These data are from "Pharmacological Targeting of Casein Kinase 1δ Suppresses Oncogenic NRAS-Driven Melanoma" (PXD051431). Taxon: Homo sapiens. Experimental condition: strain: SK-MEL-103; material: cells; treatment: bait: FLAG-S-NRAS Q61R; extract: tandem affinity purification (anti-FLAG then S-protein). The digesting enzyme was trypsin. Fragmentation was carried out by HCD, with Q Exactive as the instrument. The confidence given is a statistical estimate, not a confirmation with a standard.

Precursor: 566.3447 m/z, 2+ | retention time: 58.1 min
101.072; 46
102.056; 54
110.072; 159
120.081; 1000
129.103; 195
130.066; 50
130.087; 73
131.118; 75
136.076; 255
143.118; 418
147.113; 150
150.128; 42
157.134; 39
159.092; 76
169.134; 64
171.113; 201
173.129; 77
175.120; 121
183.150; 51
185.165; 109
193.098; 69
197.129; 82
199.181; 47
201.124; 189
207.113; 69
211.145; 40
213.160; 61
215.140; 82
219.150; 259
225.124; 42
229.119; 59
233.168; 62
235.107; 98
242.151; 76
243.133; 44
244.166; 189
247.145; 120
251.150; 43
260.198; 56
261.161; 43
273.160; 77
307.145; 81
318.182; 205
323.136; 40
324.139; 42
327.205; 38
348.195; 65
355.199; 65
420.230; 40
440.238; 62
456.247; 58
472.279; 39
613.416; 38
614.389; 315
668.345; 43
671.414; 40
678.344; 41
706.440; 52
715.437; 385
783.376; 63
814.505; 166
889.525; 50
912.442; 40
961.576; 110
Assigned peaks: y1+ at 147.11, y2+ at 260.20, y6+ at 614.39, y7+ at 715.44, y8+ at 814.51, y9+ at 961.58, b2+ at 171.11, b3+ at 318.18, y1-H2O+ at 129.10, y1-NH3+ at 130.09, a2+ at 143.12, internal VT-CO at 173.13, internal VL-CO at 185.17, internal VT at 201.12, internal VL at 213.16, internal FV-CO at 219.15, internal IF-CO at 233.17, internal FV at 247.15, internal IF at 261.16, internal FVT at 348.20, internal PTGV at 355.20, immonium F at 120.08
Peptide call: GIFVTPTGVLK
Conf.: firm
PTMs: none | Elemental formula: C54H90N12O14 | Precursor error: +4.3 ppm | Bond coverage: 6 of 10 | Precursor neutral mass: 1130.675 Da | Termini: one end was not made by the enzyme | Residues the ladder does not order: G1-I2, P6-V9